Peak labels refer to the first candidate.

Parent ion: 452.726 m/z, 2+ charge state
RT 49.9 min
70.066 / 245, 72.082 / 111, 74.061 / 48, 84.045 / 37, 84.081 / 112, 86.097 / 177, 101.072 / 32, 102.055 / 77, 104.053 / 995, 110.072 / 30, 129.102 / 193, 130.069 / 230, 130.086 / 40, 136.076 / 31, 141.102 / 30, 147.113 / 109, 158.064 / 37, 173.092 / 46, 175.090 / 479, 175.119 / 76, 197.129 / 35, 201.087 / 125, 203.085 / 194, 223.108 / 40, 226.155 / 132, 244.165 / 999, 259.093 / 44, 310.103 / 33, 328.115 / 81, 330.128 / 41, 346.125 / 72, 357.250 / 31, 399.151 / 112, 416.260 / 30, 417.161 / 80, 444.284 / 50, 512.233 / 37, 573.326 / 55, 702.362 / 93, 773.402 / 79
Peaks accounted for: 147.113 is y1, 244.165 is y2, 357.250 is y3, 444.284 is y4, 573.326 is y5, 702.362 is y6, 773.402 is y7, 203.085 is b2, 129.102 is y1-H2O, 130.086 is y1-NH3, 226.155 is y2-H2O, 175.090 is a2, 173.092 is internal AE-CO, 201.087 is internal AE, 259.093 is internal EE, 328.115 is internal EES-H2O, 330.128 is internal AEE, 346.125 is internal EES, 417.161 is internal AEES, 70.066 is imm P, 84.045 is imm E-H2O, 84.081 is imm K-NH3, 86.097 is imm L/I, 102.055 is imm E, 104.053 is imm M
Suggested sequence: MAEESIPK
Posterior probability: 0.99
Modified residues: none | Bond coverage: 7 of 7 | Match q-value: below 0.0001 | Order not fixed by the main ion series: none

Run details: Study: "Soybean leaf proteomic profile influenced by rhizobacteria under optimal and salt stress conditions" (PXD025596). Sample origin: Glycine max. The digest was prepared with trypsin. For these measurements the instrument was Q Exactive HF.